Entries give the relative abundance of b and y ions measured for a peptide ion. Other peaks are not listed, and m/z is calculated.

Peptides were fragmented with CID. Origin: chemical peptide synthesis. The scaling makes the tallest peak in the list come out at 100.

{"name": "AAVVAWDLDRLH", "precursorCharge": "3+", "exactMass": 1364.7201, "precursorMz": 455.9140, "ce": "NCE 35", "peaks": [[143.081, 6, "b2"], [156.077, 5, "y1"], [213.135, 5, "y3++"], [242.150, 10, "b3"], [269.161, 3, "y2"], [270.648, 3, "y4++"], [327.190, 3, "y5++"], [341.218, 6, "b4"], [384.704, 3, "y6++"], [412.255, 6, "b5"], [425.262, 18, "y3"], [477.743, 14, "y7++"], [513.262, 34, "y8++"], [540.289, 6, "y4"], [549.291, 2, "b10++"], [562.796, 62, "y9++"], [598.335, 3, "b6"], [612.330, 100, "y10++"], [647.849, 10, "y11++"], [653.373, 2, "y5"], [713.362, 7, "b7"], [826.446, 9, "b8"]]}

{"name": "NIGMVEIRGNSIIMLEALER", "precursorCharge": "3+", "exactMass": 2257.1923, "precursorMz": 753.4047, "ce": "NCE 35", "peaks": [[228.134, 2, "b2"], [285.156, 2, "b3"], [304.162, 6, "y2"], [416.196, 3, "b4"], [417.246, 6, "y3"], [431.229, 2, "y7++"], [457.250, 1, "b8++"], [488.283, 13, "y4"], [515.265, 2, "b5"], [542.782, 2, "b10++"], [544.313, 2, "y9++"], [586.298, 11, "b11++"], [587.829, 2, "y10++"], [617.325, 16, "y5"], [642.840, 9, "b12++"], [644.307, 3, "b6"], [673.361, 3, "y12++"], [699.382, 25, "b13++"], [730.409, 15, "y6"], [764.902, 11, "b14++"], [807.953, 4, "y14++"], [821.444, 17, "b15++"], [861.450, 18, "y7"], [872.475, 15, "y15++"], [885.966, 17, "b16++"], [913.492, 5, "b8"], [922.009, 27, "y16++"], [970.514, 2, "b9"], [974.534, 22, "y8"], [978.026, 22, "b18++"], [987.529, 11, "y17++"], [1016.040, 100, "y18++"], [1042.548, 10, "b19++"], [1072.582, 2, "y19++"], [1084.557, 2, "b10"], [1087.618, 4, "y9"], [1171.589, 1, "b11"], [1284.673, 4, "b12"]]}

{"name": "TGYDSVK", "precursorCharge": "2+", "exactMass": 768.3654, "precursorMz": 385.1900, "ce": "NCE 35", "peaks": [[147.113, 5, "y1"], [159.076, 28, "b2"], [246.181, 1, "y2"], [306.155, 5, "y5++"], [322.140, 6, "b3"], [333.213, 10, "y3"], [334.666, 4, "y6++"], [437.167, 7, "b4"], [448.240, 26, "y4"], [611.304, 100, "y5"], [623.267, 2, "b6"], [668.325, 43, "y6"]]}

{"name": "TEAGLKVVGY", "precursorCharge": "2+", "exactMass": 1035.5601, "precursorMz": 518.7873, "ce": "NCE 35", "peaks": [[182.081, 18, "y1"], [231.098, 44, "b2"], [239.103, 37, "y2"], [302.135, 12, "b3"], [338.171, 11, "y3"], [359.156, 3, "b4"], [403.742, 3, "y8++"], [428.250, 4, "b9++"], [437.239, 5, "y4"], [468.263, 2, "y9++"], [472.240, 14, "b5"], [565.334, 24, "y5"], [600.335, 4, "b6"], [678.419, 6, "y6"], [699.404, 21, "b7"], [735.440, 23, "y7"], [798.472, 63, "b8"], [806.477, 100, "y8"], [855.493, 18, "b9"]]}

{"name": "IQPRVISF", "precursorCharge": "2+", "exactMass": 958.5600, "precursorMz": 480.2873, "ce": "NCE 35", "peaks": [[166.086, 6, "y1"], [242.150, 37, "b2"], [253.118, 8, "y2"], [359.716, 1, "y6++"], [397.748, 4, "b7++"], [594.372, 1, "b5"], [707.456, 11, "b6"], [718.425, 100, "y6"], [794.488, 4, "b7"]]}

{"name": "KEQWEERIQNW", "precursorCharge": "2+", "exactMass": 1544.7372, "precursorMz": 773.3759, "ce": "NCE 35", "peaks": [[258.145, 10, "b2"], [319.140, 13, "y2"], [351.166, 7, "b5++"], [386.203, 5, "b3"], [415.688, 5, "b6++"], [447.199, 2, "y3"], [487.738, 5, "y7++"], [493.738, 5, "b7++"], [550.280, 5, "b8++"], [560.283, 7, "y4"], [572.283, 6, "b4"], [580.778, 3, "y8++"], [614.309, 36, "b9++"], [644.807, 5, "y9++"], [671.331, 100, "b10++"], [701.325, 20, "b5"], [709.328, 16, "y10++"], [716.384, 31, "y5"], [830.368, 9, "b6"], [845.426, 40, "y6"], [974.469, 48, "y7"], [986.469, 13, "b7"], [1099.553, 24, "b8"], [1160.548, 38, "y8"], [1227.612, 15, "b9"], [1288.607, 22, "y9"], [1341.655, 2, "b10"], [1417.650, 27, "y10"]]}

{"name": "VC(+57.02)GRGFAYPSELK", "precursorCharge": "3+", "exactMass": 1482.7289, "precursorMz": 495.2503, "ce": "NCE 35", "peaks": [[260.197, 23, "y2"], [287.166, 23, "y5++"], [317.128, 1, "b3"], [339.163, 2, "b6++"], [368.697, 13, "y6++"], [374.682, 6, "b7++"], [404.216, 1, "y7++"], [456.213, 24, "b8++"], [473.229, 3, "b4"], [476.271, 11, "y4"], [477.750, 4, "y8++"], [504.740, 1, "b9++"], [548.256, 2, "b10++"], [573.324, 89, "y5"], [584.311, 1, "y10++"], [612.777, 71, "b11++"], [669.319, 2, "b12++"], [677.319, 5, "b6"], [692.838, 100, "y12++"], [736.388, 10, "y6"], [748.356, 17, "b7"], [807.425, 4, "y7"], [911.419, 15, "b8"]]}

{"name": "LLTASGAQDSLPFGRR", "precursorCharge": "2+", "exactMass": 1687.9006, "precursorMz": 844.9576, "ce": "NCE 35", "peaks": [[328.223, 2, "b3"], [399.260, 1, "b4"], [474.257, 2, "y8++"], [486.292, 3, "b5"], [538.286, 13, "y9++"], [543.314, 2, "b6"], [573.804, 4, "y10++"], [602.315, 9, "y11++"], [614.351, 7, "b7"], [632.363, 10, "y5"], [645.831, 5, "y12++"], [681.350, 6, "y13++"], [731.873, 4, "y14++"], [742.409, 4, "b8"], [745.447, 5, "y6"], [788.416, 5, "y15++"], [832.479, 100, "y7"], [857.436, 10, "b9"], [944.468, 2, "b10"], [947.506, 3, "y8"], [1057.552, 2, "b11"], [1290.655, 3, "y12"], [1301.674, 2, "b13"], [1514.796, 10, "b15"]]}

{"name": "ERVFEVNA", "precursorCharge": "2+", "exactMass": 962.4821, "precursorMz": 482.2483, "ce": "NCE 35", "peaks": [[204.098, 24, "y2"], [286.151, 8, "b2"], [303.166, 9, "y3"], [380.703, 9, "b6++"], [385.219, 3, "b3"], [432.209, 6, "y4"], [437.725, 100, "b7++"], [532.288, 8, "b4"], [579.277, 2, "y5"], [661.330, 20, "b5"], [678.346, 5, "y6"], [760.399, 51, "b6"], [874.442, 5, "b7"]]}

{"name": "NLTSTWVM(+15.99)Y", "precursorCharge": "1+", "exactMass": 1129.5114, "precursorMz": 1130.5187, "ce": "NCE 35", "peaks": [[329.117, 7, "y2"], [416.214, 1, "b4"], [428.185, 12, "y3"], [517.262, 3, "b5"], [614.264, 33, "y4"], [703.341, 24, "b6"], [715.312, 16, "y5"], [802.344, 76, "y6"], [903.392, 22, "y7"], [949.445, 100, "b8"], [1016.476, 7, "y8"]]}

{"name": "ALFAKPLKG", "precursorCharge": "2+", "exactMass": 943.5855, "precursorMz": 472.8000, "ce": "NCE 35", "peaks": [[185.128, 14, "b2"], [204.134, 3, "y2"], [317.218, 1, "y3"], [332.197, 10, "b3"], [371.237, 2, "b7++"], [380.739, 100, "y7++"], [403.234, 6, "b4"], [414.271, 11, "y4"], [435.284, 4, "b8++"], [437.281, 16, "y8++"], [531.329, 1, "b5"], [542.366, 11, "y5"], [613.403, 24, "y6"], [628.382, 1, "b6"], [741.466, 7, "b7"], [760.472, 40, "y7"]]}

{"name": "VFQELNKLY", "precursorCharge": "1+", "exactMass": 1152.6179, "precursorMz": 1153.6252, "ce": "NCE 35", "peaks": [[375.203, 1, "b3"], [423.260, 1, "y3"], [504.245, 5, "b4"], [537.303, 3, "y4"], [617.329, 10, "b5"], [650.387, 2, "y5"], [731.372, 10, "b6"], [779.430, 2, "y6"], [859.467, 12, "b7"], [972.551, 100, "b8"]]}

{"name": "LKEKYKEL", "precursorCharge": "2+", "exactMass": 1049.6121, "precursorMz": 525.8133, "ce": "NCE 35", "peaks": [[242.186, 23, "b2"], [261.145, 3, "y2"], [371.229, 17, "b3"], [389.239, 8, "y3"], [395.745, 12, "b6++"], [405.224, 2, "y6++"], [460.266, 90, "b7++"], [469.271, 100, "y7++"], [499.324, 19, "b4"], [552.303, 16, "y4"], [662.387, 9, "b5"], [680.398, 24, "y5"], [790.482, 31, "b6"], [809.440, 98, "y6"], [919.525, 3, "b7"], [937.535, 8, "y7"]]}